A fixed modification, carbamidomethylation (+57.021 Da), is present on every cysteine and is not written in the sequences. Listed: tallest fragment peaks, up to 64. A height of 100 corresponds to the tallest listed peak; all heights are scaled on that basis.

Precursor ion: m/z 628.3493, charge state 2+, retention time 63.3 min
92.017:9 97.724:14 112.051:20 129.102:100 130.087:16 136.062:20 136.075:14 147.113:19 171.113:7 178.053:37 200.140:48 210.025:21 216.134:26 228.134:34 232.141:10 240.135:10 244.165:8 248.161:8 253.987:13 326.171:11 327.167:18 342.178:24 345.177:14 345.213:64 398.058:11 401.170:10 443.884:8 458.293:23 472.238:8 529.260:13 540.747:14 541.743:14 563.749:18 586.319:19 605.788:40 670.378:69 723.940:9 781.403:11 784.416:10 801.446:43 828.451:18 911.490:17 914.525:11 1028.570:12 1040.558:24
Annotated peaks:
147.113,y1 +K
248.161,y2 +T
345.213,y3 +P
458.293,y4 +I
670.378,y6 +PD
1040.558,y9 +ELQ
216.134,b2 +SK
345.177,b3 +E
586.319,b5 +LQ
911.490,b8 +PDI
129.102,y1-H2O
130.087,y1-NH3
781.403,y7-NH3
327.167,b3-H2O
326.171,internal-PDI
Peptide: SKELQPDIPTK
Conf.: secure
Modified residues: none
Elemental formula: C55H94N14O19
Mass error: +1.7 ppm
Cleavages seen: 7 of 10
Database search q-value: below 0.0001
Source protein: Lipoyl synthase (lipA, P65285)
Protein's organism: Staphylococcus aureus
Measured neutral mass: 1254.684 Da
Residues the ladder does not order: S1-K2, L4-Q5, P6-D7

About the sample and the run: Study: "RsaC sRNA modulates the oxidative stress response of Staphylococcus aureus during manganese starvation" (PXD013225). This one is from Staphylococcus aureus. The sample: material: cytoplasmic proteins; method: label-free nanoLC-MS/MS. Proteolysis was carried out with trypsin.